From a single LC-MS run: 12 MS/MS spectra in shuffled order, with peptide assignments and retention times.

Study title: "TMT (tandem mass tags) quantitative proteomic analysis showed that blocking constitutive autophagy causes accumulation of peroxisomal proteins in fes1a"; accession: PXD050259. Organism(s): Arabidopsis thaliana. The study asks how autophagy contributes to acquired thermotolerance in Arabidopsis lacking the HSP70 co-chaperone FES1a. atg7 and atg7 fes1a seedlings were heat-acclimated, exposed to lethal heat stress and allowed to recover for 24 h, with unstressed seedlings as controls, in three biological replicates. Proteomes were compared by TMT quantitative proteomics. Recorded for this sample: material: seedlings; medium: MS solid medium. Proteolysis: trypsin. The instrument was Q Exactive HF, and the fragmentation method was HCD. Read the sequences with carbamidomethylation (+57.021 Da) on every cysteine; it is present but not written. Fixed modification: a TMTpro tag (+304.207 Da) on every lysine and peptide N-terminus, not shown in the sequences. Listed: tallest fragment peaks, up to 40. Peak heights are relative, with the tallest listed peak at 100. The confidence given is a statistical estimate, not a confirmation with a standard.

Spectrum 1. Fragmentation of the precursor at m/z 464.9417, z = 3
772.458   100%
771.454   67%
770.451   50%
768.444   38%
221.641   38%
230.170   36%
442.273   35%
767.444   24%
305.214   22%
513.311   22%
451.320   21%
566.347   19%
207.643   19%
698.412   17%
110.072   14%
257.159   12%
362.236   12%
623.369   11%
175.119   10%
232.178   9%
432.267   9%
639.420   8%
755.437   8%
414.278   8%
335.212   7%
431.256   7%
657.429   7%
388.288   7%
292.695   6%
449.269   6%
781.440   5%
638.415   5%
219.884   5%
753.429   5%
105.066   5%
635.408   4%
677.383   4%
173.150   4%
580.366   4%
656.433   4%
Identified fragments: 451.320 -> y(1), 566.347 -> y(2), 781.440 -> y(4), 442.273 -> b(1), 221.641 -> b(1)++, 513.311 -> b(2), 257.159 -> b(2)++, 677.383 -> y(3)-NH3, 414.278 -> a(1), 110.072 -> imm H, 305.214 -> intact tag
Proposed sequence: HAVSQDK
Conf.: 0.99
Also possible: n/a
Eluted at 16.8 min

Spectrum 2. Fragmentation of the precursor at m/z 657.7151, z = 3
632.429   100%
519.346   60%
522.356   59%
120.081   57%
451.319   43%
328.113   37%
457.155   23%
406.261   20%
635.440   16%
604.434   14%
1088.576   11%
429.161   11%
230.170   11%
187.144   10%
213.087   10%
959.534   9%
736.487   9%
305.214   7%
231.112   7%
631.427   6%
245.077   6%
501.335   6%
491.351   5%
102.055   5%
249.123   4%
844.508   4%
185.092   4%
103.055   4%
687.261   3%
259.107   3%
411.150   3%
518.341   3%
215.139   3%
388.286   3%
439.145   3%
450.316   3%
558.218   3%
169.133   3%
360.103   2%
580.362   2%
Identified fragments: 451.319 -> y(1), 522.356 -> y(2), 635.440 -> y(3), 736.487 -> y(4), 406.261 -> b(1), 519.346 -> b(2), 632.429 -> b(3), 844.508 -> b(5), 959.534 -> b(6), 1088.576 -> b(7), 501.335 -> b(2)-H2O, 491.351 -> a(2), 604.434 -> a(3), 185.092 -> int(PD-CO), 187.144 -> int(TL-CO), 213.087 -> int(PD), 215.139 -> int(TL), 231.112 -> int(FT-H2O), 245.077 -> int(DE), 249.123 -> int(FT), 328.113 -> int(PDD), 360.103 -> int(DDE), 457.155 -> int(PDDE), 102.055 -> imm E, 120.081 -> imm F, 305.214 -> intact tag
Proposed sequence: TLIPDDEFTLAK
Conf.: 0.99
Also possible: n/a
Eluted at 75.8 min

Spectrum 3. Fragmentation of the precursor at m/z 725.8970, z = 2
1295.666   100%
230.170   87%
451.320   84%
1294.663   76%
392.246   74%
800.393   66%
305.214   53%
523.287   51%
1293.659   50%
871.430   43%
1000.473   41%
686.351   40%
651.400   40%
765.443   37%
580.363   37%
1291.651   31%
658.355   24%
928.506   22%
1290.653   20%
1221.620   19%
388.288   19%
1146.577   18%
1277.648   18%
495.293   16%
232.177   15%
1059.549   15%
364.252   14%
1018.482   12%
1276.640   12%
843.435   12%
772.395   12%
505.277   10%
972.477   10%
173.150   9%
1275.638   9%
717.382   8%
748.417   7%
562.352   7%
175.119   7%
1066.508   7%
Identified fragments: 451.320 -> y(1), 580.363 -> y(2), 651.400 -> y(3), 765.443 -> y(4), 928.506 -> y(5), 1059.549 -> y(6), 392.246 -> b(1), 523.287 -> b(2), 686.351 -> b(3), 800.393 -> b(4), 871.430 -> b(5), 1000.473 -> b(6), 562.352 -> y(2)-H2O, 748.417 -> y(4)-NH3, 505.277 -> b(2)-H2O, 364.252 -> a(1), 495.293 -> a(2), 658.355 -> a(3), 772.395 -> a(4), 843.435 -> a(5), 972.477 -> a(6), 717.382 -> precursor-NH3++, 305.214 -> intact tag
Proposed sequence: SMYNAEK
Conf.: 0.99
Also possible: n/a
Eluted at 36.6 min

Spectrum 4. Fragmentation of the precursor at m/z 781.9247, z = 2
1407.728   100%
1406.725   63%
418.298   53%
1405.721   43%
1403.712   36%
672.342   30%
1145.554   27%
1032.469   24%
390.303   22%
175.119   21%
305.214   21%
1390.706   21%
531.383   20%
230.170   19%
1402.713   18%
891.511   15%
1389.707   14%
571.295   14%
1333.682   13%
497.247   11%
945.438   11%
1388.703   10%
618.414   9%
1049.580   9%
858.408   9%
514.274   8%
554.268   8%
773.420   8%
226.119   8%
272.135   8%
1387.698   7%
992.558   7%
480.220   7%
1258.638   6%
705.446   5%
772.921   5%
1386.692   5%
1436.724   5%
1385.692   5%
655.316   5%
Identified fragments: 175.119 -> y(1), 514.274 -> y(4), 571.295 -> y(5), 672.342 -> y(6), 858.408 -> y(8), 945.438 -> y(9), 1032.469 -> y(10), 1145.554 -> y(11), 418.298 -> b(1), 531.383 -> b(2), 618.414 -> b(3), 705.446 -> b(4), 891.511 -> b(6), 992.558 -> b(7), 1049.580 -> b(8), 272.135 -> y(2)-NH3, 497.247 -> y(4)-NH3, 554.268 -> y(5)-NH3, 655.316 -> y(6)-NH3, 390.303 -> a(1), 772.921 -> precursor-H2O++, 773.420 -> precursor-NH3++, 226.119 -> int(PQ), 305.214 -> intact tag
Proposed sequence: LLSSGETGPQNR
Conf.: 0.99
Also possible: n/a
Eluted at 40.4 min

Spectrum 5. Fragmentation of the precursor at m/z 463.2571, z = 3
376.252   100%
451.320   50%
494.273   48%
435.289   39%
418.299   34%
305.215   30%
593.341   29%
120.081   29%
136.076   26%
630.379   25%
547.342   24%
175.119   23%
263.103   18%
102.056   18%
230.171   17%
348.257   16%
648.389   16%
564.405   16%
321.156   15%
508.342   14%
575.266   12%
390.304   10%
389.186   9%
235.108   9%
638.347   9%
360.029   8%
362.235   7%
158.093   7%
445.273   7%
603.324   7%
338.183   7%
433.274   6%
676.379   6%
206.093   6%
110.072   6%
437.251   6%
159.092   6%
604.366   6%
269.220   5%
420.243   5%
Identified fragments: 175.119 -> y(1), 338.183 -> y(2), 437.251 -> y(3), 494.273 -> y(4), 593.341 -> y(5), 418.299 -> b(1), 547.342 -> b(2), 648.389 -> b(3), 158.093 -> y(1)-NH3, 321.156 -> y(2)-NH3, 676.379 -> y(6)-CH4SO, 630.379 -> b(3)-H2O, 390.304 -> a(1), 102.056 -> imm E, 136.076 -> imm Y, 305.215 -> intact tag
Proposed sequence: LETM[Oxidation]VGVYR
Conf.: 0.99
Also possible: n/a
Eluted at 49.4 min

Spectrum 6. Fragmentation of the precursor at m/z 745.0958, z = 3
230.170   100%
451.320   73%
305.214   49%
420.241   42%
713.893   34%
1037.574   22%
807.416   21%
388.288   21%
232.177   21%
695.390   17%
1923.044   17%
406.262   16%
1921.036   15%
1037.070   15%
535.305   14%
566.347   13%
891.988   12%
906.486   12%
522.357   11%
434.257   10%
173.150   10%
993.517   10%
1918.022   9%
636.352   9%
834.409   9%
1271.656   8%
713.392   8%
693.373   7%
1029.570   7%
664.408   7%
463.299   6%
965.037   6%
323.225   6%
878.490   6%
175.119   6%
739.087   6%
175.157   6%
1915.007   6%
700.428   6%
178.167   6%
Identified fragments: 451.320 -> y(1), 566.347 -> y(2), 695.390 -> y(3), 664.408 -> y(6)++, 406.262 -> b(1), 535.305 -> b(2), 636.352 -> b(3), 693.373 -> b(4), 807.416 -> b(5), 906.486 -> b(6), 993.517 -> b(7), 891.988 -> b(11)++, 878.490 -> a(6), 305.214 -> intact tag
Proposed sequence: TETGNVSLKEDK
Conf.: 0.90
Also possible: n/a
Eluted at 40.4 min

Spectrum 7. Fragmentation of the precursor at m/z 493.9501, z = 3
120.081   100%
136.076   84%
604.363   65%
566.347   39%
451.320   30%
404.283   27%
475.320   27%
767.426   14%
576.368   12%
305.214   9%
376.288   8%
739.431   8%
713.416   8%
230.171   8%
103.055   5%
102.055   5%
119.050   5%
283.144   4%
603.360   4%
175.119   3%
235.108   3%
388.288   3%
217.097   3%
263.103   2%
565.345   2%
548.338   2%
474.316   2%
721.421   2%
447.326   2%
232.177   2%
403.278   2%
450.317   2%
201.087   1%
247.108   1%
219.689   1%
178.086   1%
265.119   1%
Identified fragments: 451.320 -> y(1), 566.347 -> y(2), 713.416 -> y(3), 404.283 -> b(1), 475.320 -> b(2), 604.363 -> b(3), 767.426 -> b(4), 548.338 -> y(2)-H2O, 376.288 -> a(1), 447.326 -> a(2), 576.368 -> a(3), 739.431 -> a(4), 201.087 -> int(AE), 235.108 -> int(FD-CO), 263.103 -> int(FD), 102.055 -> imm E, 120.081 -> imm F, 136.076 -> imm Y, 305.214 -> intact tag
Proposed sequence: VAEYFDK
Conf.: 0.99
Also possible: n/a
Eluted at 64.6 min

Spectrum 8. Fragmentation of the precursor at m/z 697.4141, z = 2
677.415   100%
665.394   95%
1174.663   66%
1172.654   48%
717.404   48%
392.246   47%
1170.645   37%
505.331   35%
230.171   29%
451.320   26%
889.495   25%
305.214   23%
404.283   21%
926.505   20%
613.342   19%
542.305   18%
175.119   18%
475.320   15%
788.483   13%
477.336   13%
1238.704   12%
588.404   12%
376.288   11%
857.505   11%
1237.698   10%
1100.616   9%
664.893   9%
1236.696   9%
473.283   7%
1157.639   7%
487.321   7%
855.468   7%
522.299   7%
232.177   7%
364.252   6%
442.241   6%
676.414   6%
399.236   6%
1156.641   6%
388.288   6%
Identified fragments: 451.320 -> y(1), 677.415 -> y(3), 889.495 -> y(5), 392.246 -> b(1), 505.331 -> b(2), 717.404 -> b(4), 487.321 -> b(2)-H2O, 364.252 -> a(1), 477.336 -> a(2), 305.214 -> intact tag
Proposed sequence: SLPDPEK
Conf.: 0.90
Also possible: n/a
Eluted at 44.5 min

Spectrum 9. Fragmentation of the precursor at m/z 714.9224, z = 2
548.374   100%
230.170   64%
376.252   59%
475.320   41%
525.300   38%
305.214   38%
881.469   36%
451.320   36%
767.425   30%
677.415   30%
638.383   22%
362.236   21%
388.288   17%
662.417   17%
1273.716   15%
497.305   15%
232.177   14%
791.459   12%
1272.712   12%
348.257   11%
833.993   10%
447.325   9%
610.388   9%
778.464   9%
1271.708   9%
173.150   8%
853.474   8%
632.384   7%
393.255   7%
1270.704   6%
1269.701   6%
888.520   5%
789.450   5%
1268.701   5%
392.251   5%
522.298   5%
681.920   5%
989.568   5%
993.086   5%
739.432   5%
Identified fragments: 451.320 -> y(1), 548.374 -> y(2), 662.417 -> y(3), 791.459 -> y(4), 362.236 -> b(1), 525.300 -> b(2), 638.383 -> b(3), 767.425 -> b(4), 881.469 -> b(5), 497.305 -> a(2), 610.388 -> a(3), 739.432 -> a(4), 853.474 -> a(5), 305.214 -> intact tag
Proposed sequence: GYIENPK
Conf.: 0.95
Also possible: n/a
Eluted at 41.5 min

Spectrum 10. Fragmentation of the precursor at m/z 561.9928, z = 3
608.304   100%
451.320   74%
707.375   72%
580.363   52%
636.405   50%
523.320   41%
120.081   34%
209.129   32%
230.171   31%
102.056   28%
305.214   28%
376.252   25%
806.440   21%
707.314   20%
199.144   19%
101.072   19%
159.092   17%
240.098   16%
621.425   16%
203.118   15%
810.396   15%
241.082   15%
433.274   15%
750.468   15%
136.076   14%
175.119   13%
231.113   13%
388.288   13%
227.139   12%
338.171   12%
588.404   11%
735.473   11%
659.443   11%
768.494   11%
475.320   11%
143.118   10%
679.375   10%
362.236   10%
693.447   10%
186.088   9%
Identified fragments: 451.320 -> y(1), 580.363 -> y(2), 693.447 -> y(3), 750.468 -> y(4), 362.236 -> b(1), 608.304 -> b(3), 707.375 -> b(4), 806.440 -> b(5), 679.375 -> a(4), 101.072 -> imm Q, 102.056 -> imm E, 305.214 -> intact tag
Proposed sequence: GMDVVQGIEK
Conf.: 0.99
Also possible: n/a
Eluted at 60.7 min

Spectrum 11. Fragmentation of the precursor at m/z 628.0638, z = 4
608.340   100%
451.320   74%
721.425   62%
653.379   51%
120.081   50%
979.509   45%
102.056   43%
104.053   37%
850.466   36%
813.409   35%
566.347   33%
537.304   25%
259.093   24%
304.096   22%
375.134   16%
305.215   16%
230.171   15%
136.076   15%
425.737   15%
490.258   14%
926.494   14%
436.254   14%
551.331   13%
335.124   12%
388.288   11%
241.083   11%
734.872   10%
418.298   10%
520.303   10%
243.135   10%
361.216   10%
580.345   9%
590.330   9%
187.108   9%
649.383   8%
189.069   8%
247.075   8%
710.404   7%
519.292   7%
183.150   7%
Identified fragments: 451.320 -> y(1), 566.347 -> y(2), 653.379 -> y(3), 813.409 -> y(4), 926.494 -> y(5), 436.254 -> b(1), 537.304 -> b(2), 608.340 -> b(3), 721.425 -> b(4), 850.466 -> b(5), 979.509 -> b(6), 519.292 -> b(2)-H2O, 590.330 -> b(3)-H2O, 580.345 -> a(3), 189.069 -> int(GM), 241.083 -> int(EE-H2O), 243.135 -> int(IE), 247.075 -> int(MD), 259.093 -> int(EE), 304.096 -> int(GMD), 375.134 -> int(AGMD), 102.056 -> imm E, 104.053 -> imm M, 305.215 -> intact tag
Proposed sequence: MTAIEEMAGMDVLCSDK
Conf.: 0.99
Also possible: n/a
Eluted at 78.7 min

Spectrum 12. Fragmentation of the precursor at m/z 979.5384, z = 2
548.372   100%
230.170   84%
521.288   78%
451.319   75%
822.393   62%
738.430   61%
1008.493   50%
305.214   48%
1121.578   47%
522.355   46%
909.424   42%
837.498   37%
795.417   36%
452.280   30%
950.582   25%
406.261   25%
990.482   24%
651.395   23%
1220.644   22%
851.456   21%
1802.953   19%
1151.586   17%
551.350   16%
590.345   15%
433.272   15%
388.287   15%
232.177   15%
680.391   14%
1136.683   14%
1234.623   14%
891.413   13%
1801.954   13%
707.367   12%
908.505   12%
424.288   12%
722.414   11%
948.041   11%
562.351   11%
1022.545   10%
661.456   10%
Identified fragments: 451.319 -> y(1), 522.355 -> y(2), 651.395 -> y(3), 738.430 -> y(4), 837.498 -> y(5), 950.582 -> y(6), 1136.683 -> y(8), 406.261 -> b(1), 521.288 -> b(2), 707.367 -> b(3), 822.393 -> b(4), 909.424 -> b(5), 1008.493 -> b(6), 1121.578 -> b(7), 1220.644 -> b(8), 891.413 -> b(5)-H2O, 990.482 -> b(6)-H2O, 305.214 -> intact tag
Proposed sequence: TDWDSVIVSEAK
Conf.: 0.99
Also possible: n/a
Eluted at 74.3 min